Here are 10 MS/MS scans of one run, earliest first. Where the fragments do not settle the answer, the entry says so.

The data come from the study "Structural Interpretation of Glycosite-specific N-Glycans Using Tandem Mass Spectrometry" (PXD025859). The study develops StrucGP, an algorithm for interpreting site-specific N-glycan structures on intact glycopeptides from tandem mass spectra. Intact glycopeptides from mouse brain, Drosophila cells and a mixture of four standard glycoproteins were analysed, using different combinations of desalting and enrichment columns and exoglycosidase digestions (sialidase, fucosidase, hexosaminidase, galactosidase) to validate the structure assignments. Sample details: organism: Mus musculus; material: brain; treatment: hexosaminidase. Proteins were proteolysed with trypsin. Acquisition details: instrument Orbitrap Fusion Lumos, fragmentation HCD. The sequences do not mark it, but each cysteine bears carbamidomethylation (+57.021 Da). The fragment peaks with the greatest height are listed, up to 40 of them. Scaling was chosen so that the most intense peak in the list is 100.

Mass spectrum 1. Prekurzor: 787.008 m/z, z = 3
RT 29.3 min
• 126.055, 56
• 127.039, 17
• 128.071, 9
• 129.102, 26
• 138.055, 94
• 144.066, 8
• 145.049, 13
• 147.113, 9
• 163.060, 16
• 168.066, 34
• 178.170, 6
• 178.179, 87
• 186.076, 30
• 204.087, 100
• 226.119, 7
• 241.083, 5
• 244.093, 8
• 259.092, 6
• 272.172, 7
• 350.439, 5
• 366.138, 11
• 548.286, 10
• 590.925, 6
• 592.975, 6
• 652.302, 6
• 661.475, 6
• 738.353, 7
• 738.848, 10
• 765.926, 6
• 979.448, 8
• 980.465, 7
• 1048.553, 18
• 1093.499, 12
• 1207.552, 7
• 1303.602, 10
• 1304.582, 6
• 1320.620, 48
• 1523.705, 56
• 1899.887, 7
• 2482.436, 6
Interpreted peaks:
* 147.113 = y(1) +K
* 548.286 = y(5)
* 979.448 = y(9)
* 1093.499 = y(10) +N
* 1207.552 = y(11) +N
* 129.102 = y(1)-H2O
* 138.055 = oxonium HexNAc fragment
* 144.066 = oxonium HexNAc fragment
* 168.066 = oxonium HexNAc-2H2O
* 186.076 = oxonium HexNAc-H2O
* 204.087 = oxonium HexNAc
* 366.138 = oxonium HexHexNAc
* 1320.620 = Y0
* 1523.705 = Y1
* 244.093 = internal NE
Likeliest peptide: INNSTNEGMNVK with an N-glycan of about 1038 Da, composition not settled - highly likely
Neutral mass: 2358.002 Da

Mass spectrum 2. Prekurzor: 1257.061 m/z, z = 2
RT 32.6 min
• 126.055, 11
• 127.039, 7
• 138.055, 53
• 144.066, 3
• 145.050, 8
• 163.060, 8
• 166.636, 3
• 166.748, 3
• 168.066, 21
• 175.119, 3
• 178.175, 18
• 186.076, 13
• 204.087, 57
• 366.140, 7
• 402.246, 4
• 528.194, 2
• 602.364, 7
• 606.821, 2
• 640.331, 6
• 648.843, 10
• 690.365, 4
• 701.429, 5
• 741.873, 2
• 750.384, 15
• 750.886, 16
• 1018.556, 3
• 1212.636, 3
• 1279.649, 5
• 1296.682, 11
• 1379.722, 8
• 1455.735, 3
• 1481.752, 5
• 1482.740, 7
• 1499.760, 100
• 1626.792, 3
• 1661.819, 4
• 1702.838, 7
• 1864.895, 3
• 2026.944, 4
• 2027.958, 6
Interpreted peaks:
* 175.119 = y(1) +R
* 402.246 = y(3) +VQ
* 602.364 = y(5) +TV
* 701.429 = y(6) +V
* 138.055 = oxonium HexNAc fragment
* 144.066 = oxonium HexNAc fragment
* 168.066 = oxonium HexNAc-2H2O
* 186.076 = oxonium HexNAc-H2O
* 204.087 = oxonium HexNAc
* 366.140 = oxonium HexHexNAc
* 528.194 = oxonium Hex2HexNAc
* 648.843 = Y0++
* 750.384 = Y1++
* 1296.682 = Y0
* 1499.760 = Y1
* 1702.838 = Y2
* 1864.895 = Y3
* 2026.944 = Y4
* 750.886 = Y1++ isotope
* 2027.958 = Y4 isotope
Likeliest peptide: WTGHN[Glycan:HexNAc2Hex5]VTVVQR - highly likely
Formula: C103H165N21O51; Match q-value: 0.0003; Neutral mass: 2512.107 Da; Order not shown by the fragments: W1-N5, T7-V8, V9-Q10

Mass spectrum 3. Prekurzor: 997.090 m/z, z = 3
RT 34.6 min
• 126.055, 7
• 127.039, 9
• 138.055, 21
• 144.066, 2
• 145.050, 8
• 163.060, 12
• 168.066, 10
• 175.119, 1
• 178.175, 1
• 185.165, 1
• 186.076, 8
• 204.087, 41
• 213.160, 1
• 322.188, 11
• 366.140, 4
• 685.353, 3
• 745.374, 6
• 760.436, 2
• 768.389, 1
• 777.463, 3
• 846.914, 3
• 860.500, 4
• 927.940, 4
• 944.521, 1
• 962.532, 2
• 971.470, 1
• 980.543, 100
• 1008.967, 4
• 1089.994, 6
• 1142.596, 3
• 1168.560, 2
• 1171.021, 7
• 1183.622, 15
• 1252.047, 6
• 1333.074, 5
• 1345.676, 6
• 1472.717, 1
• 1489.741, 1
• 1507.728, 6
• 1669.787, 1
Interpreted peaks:
* 175.119 = y(1) +R
* 322.188 = y(2) +F
* 138.055 = oxonium HexNAc fragment
* 144.066 = oxonium HexNAc fragment
* 168.066 = oxonium HexNAc-2H2O
* 186.076 = oxonium HexNAc-H2O
* 204.087 = oxonium HexNAc
* 366.140 = oxonium HexHexNAc
* 745.374 = Y1++
* 846.914 = Y2++
* 927.940 = Y3++
* 1008.967 = Y4++
* 1089.994 = Y5++
* 1489.741 = Y1
Likeliest peptide: RN[Glycan:HexNAc2Hex8]ESHLIDFR - highly likely
Formula: C119H193N21O67; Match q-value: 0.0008; Neutral mass: 2988.248 Da; Order not shown by the fragments: R1-D8

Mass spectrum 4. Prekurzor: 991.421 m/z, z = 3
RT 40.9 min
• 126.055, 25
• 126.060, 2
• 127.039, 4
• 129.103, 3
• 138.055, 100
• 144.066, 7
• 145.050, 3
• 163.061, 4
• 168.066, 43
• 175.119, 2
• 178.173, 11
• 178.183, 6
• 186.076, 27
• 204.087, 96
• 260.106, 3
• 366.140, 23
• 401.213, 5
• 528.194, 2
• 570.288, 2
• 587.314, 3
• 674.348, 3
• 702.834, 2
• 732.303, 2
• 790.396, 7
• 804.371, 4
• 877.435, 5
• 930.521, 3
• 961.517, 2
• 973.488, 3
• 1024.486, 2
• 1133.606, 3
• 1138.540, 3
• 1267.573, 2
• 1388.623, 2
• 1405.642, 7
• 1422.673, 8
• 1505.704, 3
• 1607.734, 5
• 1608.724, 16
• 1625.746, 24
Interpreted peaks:
* 587.314 = y(5)
* 674.348 = y(6) +S
* 260.106 = b(2) +QM
* 129.103 = y(1)-H2O
* 570.288 = y(5)-NH3
* 732.303 = b(6)-NH3
* 138.055 = oxonium HexNAc fragment
* 144.066 = oxonium HexNAc fragment
* 168.066 = oxonium HexNAc-2H2O
* 186.076 = oxonium HexNAc-H2O
* 204.087 = oxonium HexNAc
* 366.140 = oxonium HexHexNAc
* 528.194 = oxonium Hex2HexNAc
* 1422.673 = Y0
* 1625.746 = Y1
Likeliest peptide: QMVENFSPNQTK with an N-glycan of about 1550 Da, composition not settled - highly likely
Neutral mass: 2971.241 Da

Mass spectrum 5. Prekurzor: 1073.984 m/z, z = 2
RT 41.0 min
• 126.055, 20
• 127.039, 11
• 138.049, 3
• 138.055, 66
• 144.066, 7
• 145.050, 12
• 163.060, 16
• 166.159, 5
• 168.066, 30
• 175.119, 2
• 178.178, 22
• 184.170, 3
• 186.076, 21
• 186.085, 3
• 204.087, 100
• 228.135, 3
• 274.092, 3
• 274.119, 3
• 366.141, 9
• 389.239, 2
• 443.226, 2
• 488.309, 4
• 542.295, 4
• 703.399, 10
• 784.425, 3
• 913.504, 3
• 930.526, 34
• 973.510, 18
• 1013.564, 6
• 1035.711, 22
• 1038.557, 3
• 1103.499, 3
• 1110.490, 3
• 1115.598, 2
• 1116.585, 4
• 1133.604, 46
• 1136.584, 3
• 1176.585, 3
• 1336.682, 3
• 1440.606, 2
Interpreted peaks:
* 389.239 = y(3) +LEK
* 488.309 = y(4) +V
* 703.399 = y(6) +SQ
* 228.135 = b(2) +NI
* 443.226 = b(4) +SQ
* 542.295 = b(5) +V
* 784.425 = b(7) +LE
* 138.055 = oxonium HexNAc fragment
* 144.066 = oxonium HexNAc fragment
* 168.066 = oxonium HexNAc-2H2O
* 186.076 = oxonium HexNAc-H2O
* 204.087 = oxonium HexNAc
* 366.141 = oxonium HexHexNAc
* 930.526 = Y0
* 1133.604 = Y1
* 1336.682 = Y2
Likeliest peptide: N[Glycan:HexNAc2Hex5]ISQVLEK - highly likely
Formula: C86H147N13O49; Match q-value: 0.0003; Neutral mass: 2145.953 Da; Order not shown by the fragments: N1-I2, S3-Q4, L6-E7

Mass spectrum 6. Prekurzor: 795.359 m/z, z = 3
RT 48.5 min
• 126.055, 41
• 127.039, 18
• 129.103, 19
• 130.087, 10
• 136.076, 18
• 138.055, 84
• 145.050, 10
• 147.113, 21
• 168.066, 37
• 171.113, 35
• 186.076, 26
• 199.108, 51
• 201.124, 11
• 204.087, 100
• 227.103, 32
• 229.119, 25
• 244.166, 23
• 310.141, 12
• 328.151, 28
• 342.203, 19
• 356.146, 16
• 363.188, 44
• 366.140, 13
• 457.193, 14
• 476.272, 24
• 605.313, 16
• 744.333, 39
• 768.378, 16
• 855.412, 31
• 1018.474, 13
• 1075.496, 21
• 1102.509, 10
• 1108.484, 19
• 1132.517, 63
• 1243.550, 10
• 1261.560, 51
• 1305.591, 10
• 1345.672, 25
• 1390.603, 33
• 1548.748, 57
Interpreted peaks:
* 147.113 = y(1) +K
* 244.166 = y(2) +P
* 229.119 = b(2) +VE
* 342.203 = b(3) +L
* 1102.509 = b(10)
* 129.103 = y(1)-H2O
* 130.087 = y(1)-NH3
* 201.124 = a(2)
* 138.055 = oxonium HexNAc fragment
* 168.066 = oxonium HexNAc-2H2O
* 186.076 = oxonium HexNAc-H2O
* 204.087 = oxonium HexNAc
* 366.140 = oxonium HexHexNAc
* 1345.672 = Y0
* 1548.748 = Y1
* 171.113 = internal VA
Likeliest peptide: VELVAMNETDPK plus an N-glycan near 1038 Da; its composition is open - highly likely
Neutral mass: 2383.055 Da

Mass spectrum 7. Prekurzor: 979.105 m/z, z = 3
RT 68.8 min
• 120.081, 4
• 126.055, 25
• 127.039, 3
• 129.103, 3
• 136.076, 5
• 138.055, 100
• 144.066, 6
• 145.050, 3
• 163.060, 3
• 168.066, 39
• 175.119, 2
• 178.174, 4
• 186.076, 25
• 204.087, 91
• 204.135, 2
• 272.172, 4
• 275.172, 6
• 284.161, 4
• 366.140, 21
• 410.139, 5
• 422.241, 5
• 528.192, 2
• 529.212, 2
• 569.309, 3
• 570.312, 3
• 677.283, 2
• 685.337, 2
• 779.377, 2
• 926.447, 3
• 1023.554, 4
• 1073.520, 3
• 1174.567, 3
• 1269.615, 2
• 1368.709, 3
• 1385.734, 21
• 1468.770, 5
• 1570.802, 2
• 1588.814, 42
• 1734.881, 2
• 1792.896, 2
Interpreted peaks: nothing assigned
Likeliest peptide: not identified
Neutral mass: 2934.293 Da

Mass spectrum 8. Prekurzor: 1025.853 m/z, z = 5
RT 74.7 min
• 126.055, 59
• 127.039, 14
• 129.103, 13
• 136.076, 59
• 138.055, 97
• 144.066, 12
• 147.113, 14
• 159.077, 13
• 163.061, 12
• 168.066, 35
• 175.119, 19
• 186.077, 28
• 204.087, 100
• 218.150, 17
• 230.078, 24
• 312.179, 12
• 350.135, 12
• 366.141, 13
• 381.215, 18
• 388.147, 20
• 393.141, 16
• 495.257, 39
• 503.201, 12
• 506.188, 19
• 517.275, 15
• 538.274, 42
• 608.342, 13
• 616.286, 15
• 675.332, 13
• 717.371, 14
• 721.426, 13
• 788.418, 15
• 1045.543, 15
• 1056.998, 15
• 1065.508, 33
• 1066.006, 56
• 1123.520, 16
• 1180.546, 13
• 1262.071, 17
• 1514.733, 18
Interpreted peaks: nothing assigned
Likeliest peptide: unknown
Neutral mass: 5124.229 Da

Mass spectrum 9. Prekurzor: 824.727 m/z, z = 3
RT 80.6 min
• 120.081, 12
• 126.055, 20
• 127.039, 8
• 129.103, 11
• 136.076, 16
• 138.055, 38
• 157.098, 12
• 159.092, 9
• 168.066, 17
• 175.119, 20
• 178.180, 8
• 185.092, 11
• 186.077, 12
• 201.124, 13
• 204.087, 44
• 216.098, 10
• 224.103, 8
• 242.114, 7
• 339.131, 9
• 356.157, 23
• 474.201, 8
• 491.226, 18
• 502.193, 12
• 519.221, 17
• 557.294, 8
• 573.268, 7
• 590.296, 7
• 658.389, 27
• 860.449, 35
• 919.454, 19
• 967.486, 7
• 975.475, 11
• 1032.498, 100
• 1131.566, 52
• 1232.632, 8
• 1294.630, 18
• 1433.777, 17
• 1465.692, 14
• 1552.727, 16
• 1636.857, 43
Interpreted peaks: nothing assigned
Likeliest peptide: no reliable match
Neutral mass: 2471.159 Da

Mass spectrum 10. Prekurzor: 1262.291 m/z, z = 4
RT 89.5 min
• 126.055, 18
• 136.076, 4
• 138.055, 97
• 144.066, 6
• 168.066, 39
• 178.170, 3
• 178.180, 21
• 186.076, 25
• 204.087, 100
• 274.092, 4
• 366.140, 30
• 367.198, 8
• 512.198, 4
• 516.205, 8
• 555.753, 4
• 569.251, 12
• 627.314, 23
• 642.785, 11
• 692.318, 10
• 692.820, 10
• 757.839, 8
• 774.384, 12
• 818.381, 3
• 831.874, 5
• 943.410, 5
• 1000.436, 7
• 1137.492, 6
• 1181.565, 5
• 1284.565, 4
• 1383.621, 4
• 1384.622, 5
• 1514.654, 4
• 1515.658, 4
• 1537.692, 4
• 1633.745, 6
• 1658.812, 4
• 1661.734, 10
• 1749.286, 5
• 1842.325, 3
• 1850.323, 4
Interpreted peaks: nothing assigned
Likeliest peptide: no confident match
Neutral mass: 5045.135 Da